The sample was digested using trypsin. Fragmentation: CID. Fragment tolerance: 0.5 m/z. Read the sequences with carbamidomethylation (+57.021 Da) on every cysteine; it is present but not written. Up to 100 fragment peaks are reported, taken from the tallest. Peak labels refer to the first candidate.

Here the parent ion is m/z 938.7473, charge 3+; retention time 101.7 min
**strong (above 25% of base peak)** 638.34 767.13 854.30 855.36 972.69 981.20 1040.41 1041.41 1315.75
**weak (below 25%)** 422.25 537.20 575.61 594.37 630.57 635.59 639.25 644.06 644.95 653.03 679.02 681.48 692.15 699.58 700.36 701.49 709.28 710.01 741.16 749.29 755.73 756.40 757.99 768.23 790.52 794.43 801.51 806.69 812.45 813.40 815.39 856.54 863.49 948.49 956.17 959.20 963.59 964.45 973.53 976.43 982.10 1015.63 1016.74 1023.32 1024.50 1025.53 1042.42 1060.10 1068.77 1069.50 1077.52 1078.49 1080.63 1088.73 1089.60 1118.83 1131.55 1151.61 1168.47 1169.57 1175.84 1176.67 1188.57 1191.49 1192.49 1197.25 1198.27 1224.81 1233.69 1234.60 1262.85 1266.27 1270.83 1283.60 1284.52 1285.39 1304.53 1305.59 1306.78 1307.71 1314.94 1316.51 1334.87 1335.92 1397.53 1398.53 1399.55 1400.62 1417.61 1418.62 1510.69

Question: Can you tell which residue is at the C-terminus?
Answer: K, that is, lysine.

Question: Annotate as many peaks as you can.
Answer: 854.30 (y7), 1040.41 (y8), 767.13 (y6), 981.20 (b16^2), 638.34 (y5), 855.36 (y7 isotope), 1041.41 (y8 isotope), 1397.53 (y11), 1283.60 (y10), 1398.53 (y11 isotope), 1304.53 (b11), 1305.59 (b11 isotope), 1284.52 (y10 isotope), 1168.47 (y9), 1233.69 (y20^2), 1024.50 (b17^2), 1417.61 (b12), 1418.62 (b12 isotope), 653.03 (b11^2), 755.73 (y12^2), 1191.49 (b10), 749.29 (y6-18), 768.23 (y6 isotope), 422.25 (y3), 699.58 (y11^2), 1118.83 (y18^2), 537.20 (y4), 1334.87 (b22^2), 1169.57 (y9 isotope), 1197.25 (b20^2), 1077.52 (b9), 948.49 (b8), 1270.83 (b21^2), 639.25 (y5 isotope), 812.45 (y13^2), 1078.49 (b9 isotope), 1510.69 (y12), 1192.49 (b10 isotope), 709.28 (b12^2), 1060.10 (y17-18^2)

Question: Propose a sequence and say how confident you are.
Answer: GQYDDVNRENLLNDQWSETDM[Oxidation]QK
Assignment confidence: 99%

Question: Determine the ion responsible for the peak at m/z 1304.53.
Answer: You are looking at b11 at m/z 1304.53, which corresponds to the first 11 residues (GQYDDVNRENL), charge 1+.